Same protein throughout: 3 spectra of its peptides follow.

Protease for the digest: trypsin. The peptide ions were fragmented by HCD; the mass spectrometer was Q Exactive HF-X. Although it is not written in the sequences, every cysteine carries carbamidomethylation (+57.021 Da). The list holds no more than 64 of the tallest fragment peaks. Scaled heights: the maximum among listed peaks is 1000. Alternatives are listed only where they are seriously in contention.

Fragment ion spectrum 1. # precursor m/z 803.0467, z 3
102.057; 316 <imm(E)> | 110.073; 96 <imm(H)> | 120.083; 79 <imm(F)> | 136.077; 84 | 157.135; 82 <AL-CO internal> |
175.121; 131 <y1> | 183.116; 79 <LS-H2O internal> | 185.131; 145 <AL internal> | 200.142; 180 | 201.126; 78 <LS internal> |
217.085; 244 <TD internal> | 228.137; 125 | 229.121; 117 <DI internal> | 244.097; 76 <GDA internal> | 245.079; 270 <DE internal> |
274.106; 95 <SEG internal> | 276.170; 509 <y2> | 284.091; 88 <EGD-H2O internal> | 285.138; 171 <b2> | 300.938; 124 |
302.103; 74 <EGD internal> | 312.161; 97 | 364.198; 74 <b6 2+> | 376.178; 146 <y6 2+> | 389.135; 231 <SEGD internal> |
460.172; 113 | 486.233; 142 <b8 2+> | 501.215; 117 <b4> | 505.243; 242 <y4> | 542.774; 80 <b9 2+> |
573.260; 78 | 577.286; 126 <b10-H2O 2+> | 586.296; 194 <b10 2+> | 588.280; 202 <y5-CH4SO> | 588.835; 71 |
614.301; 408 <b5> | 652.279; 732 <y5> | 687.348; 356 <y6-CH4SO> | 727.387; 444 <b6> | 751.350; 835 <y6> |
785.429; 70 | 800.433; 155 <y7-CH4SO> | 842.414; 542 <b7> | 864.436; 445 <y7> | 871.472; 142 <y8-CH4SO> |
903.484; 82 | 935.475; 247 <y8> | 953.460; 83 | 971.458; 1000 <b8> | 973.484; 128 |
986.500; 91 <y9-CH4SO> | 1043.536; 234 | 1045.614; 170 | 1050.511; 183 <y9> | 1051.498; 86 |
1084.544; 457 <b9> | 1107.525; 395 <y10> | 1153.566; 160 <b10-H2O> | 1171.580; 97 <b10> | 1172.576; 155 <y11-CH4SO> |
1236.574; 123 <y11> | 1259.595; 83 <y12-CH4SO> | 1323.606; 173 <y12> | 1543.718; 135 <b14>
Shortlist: {"HFTDILDELSEGDALVM[Oxidation]NDTR": 0.90}

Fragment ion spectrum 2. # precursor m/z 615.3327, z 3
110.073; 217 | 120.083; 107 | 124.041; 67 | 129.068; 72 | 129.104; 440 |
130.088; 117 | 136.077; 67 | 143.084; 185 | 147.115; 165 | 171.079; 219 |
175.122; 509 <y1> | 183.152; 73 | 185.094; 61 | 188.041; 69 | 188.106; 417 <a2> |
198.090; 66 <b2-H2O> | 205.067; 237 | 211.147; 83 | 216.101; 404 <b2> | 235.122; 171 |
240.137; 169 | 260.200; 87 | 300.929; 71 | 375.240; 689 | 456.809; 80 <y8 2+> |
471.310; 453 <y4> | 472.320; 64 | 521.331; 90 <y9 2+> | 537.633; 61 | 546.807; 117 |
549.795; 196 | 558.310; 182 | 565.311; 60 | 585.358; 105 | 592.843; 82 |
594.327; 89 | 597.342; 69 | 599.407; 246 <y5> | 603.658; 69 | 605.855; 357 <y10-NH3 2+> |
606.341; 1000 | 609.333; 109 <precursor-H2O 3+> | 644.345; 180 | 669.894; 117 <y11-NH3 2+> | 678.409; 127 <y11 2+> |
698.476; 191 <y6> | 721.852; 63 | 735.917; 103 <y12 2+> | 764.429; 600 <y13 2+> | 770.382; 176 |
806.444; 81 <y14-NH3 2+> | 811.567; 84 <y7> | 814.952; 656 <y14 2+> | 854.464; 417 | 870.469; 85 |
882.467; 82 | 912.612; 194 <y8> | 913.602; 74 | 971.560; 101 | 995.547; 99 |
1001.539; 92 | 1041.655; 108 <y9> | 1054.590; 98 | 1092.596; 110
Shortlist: {"NTTGDQWETLVKPAKR": 0.90}

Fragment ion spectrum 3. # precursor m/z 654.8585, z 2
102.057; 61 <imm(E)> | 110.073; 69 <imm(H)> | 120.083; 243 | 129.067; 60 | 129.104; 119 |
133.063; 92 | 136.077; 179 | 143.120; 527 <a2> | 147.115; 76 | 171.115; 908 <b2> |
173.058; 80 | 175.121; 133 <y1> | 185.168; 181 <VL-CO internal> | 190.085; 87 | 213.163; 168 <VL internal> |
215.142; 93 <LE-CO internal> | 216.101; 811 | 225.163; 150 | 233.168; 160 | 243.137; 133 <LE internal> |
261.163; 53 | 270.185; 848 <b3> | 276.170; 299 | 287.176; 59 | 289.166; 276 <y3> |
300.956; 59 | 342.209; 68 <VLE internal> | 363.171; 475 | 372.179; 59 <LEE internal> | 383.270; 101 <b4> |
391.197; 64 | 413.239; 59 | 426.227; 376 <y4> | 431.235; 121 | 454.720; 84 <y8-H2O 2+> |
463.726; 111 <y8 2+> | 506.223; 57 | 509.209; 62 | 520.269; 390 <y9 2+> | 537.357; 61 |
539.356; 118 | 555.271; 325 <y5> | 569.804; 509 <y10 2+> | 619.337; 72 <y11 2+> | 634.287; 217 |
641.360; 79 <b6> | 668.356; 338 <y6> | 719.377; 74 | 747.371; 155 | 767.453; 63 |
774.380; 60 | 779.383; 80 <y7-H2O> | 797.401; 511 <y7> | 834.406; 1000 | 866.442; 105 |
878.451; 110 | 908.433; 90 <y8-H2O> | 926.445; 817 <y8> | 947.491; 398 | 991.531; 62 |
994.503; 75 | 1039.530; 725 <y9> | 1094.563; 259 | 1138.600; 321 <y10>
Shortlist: {"AVVLEELEHGGR": 0.99}
Another precursor seems to contribute: TNFISIQDDTR (2+, m/z 655.33): b2 216.101, y2 276.170, b3 363.171, y3 391.197, y4 506.223, y5 634.287, y6 747.371, y7 834.406, y8 947.491, y9 1094.563

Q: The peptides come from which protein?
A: S-adenosylmethionine:tRNA ribosyltransferase-isomerase (queA, A0AAW9K4V4, Carnobacterium maltaromaticum).

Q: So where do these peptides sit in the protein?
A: HFTDILDELSEGDALVMNDTR (43-63), NTTGDQWETLVKPAKR (87-102), AVVLEELEHGGR (118-129).

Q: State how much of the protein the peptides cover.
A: 14% of the sequence (49 out of 343 residues).